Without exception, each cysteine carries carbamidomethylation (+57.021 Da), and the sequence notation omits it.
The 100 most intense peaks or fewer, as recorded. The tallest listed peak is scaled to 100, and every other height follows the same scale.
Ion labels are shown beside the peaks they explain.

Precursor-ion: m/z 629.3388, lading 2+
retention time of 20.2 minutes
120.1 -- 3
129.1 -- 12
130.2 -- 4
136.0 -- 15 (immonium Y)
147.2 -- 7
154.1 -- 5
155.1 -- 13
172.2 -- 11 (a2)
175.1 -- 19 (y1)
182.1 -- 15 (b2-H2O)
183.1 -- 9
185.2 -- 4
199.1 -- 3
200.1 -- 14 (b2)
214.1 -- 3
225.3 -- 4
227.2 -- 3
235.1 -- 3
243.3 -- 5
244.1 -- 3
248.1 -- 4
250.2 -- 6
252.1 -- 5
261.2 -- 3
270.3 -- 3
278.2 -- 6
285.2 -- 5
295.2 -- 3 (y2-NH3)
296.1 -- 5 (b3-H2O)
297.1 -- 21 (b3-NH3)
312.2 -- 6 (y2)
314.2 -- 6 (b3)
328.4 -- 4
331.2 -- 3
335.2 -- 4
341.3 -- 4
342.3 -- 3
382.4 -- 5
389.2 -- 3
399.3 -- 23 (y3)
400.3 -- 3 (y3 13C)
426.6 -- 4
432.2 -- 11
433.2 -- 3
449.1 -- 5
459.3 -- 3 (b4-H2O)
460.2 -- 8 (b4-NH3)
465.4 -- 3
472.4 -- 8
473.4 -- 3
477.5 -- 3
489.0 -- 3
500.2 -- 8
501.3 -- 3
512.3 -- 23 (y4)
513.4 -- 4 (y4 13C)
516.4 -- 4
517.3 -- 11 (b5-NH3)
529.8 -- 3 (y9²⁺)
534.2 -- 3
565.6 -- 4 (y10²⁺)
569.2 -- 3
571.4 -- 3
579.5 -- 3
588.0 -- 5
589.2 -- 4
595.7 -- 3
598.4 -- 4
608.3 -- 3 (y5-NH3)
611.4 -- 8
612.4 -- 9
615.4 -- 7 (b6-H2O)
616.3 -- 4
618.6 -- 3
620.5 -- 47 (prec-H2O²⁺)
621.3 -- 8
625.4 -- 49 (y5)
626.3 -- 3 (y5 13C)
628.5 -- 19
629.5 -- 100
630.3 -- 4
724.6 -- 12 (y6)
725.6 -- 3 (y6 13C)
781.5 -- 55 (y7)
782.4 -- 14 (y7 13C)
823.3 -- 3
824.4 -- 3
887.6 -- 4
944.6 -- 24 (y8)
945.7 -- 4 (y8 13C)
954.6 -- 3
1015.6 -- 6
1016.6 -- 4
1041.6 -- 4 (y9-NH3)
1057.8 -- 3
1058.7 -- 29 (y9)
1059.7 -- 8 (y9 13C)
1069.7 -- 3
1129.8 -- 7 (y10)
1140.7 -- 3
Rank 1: QANYGVIISHR
Chance of being right: 0.99
Could also be: n/a
PTMs: none | Calculated mass: 1256.6626 Da | Mass error: +0.4 ppm | Protein match: Enolase (eno, P57492)

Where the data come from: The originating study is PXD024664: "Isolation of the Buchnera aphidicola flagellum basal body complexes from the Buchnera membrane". Taxon: Buchnera aphidicola str. APS (Acyrthosiphon pisum). enzyme=trypsin. Data acquired on Orbitrap Fusion. Fragments were measured at unit resolution, so match them within 0.5 m/z.